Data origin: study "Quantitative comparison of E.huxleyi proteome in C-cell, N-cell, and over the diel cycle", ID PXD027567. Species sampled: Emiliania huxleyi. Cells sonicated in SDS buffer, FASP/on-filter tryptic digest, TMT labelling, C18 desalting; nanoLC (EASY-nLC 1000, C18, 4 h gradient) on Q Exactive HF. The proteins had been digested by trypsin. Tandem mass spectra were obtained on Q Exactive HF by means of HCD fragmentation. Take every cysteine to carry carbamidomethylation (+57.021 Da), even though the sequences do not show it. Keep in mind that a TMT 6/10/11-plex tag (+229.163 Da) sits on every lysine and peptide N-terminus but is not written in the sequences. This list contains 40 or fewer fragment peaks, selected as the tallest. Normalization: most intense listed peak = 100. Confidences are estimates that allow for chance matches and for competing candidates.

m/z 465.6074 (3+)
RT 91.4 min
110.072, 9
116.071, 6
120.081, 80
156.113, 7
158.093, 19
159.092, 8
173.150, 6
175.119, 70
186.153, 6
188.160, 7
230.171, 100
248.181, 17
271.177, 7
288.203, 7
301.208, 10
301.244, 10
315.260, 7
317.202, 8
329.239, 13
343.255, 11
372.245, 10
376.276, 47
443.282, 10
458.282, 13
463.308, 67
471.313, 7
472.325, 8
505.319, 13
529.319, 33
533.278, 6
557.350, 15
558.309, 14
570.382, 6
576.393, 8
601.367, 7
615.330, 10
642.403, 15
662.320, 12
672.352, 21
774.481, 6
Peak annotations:
| m/z | ion |
|---|---|
| 376.28 | y1+ +K |
| 463.31 | y2+ +S |
| 576.39 | y3+ +I |
| 301.21 | b1+ +A |
| 372.25 | b2+ +A |
| 443.28 | b3+ +A |
| 558.31 | b4+ +D |
| 615.33 | b5+ +G |
| 672.35 | b6+ +G |
| 120.08 | imm(F) |
| 230.17 | cleaved tag |
Possible sequences:
  AAADGGFISK [almost certain]
PTMs: only the fixed ones; Chemical formula: C57[13C]8H105N13[15N]2O18; Explained intensity: 51%; Backbone bonds with an ion: 9 of 9; Measured neutral mass: 1393.800 Da; Order not fixed by the main ion series: none